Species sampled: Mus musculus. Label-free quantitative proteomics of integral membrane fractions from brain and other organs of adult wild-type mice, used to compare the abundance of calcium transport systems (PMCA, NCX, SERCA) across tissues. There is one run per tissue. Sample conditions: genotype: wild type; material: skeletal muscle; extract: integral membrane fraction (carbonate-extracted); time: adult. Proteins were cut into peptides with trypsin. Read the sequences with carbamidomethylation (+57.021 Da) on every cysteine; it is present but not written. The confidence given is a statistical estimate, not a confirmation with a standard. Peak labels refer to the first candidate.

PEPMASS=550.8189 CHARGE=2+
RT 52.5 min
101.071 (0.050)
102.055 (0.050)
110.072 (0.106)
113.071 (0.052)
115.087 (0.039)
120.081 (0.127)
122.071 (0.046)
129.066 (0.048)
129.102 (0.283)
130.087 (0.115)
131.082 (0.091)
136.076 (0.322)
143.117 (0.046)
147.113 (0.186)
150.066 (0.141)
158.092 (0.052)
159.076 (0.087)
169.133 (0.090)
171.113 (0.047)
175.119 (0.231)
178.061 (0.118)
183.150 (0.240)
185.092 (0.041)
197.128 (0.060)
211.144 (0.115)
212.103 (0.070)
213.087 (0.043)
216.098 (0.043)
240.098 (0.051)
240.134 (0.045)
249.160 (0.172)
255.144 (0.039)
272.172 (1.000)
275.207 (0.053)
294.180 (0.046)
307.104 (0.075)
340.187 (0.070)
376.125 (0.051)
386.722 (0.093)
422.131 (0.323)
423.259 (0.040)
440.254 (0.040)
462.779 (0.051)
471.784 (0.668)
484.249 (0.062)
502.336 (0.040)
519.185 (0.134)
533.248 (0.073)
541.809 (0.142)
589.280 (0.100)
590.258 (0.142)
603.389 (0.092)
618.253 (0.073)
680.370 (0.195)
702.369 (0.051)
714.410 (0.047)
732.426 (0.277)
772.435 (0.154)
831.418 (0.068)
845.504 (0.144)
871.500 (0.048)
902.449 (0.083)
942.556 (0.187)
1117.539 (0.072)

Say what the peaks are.
147.113 → y1
275.207 → y2
502.336 → y4
603.389 → y5
732.426 → y6
845.504 → y7
423.259 → y7^2+
942.556 → y8
471.784 → y8^2+
159.076 → b2
129.102 → y1-18
130.087 → y1-17
714.410 → y6-18
462.779 → y8-18^2+
680.370 → b7-18
131.082 → a2
541.809 → precursor-18^2+
340.187 → int. PLE
101.071 → imm. Q
102.055 → imm. E

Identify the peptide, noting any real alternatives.
GTPLETVQKK
Estimated confidence: 99%
Other candidates: none in contention

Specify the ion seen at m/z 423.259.
The identity of the m/z 423.259 peak is y7^2+: the last 7 residues (LETVQKK), charge 2+.

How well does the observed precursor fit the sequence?
Taking 550.8191 as the calculated m/z, the error equals -0.4 ppm.

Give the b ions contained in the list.
b2.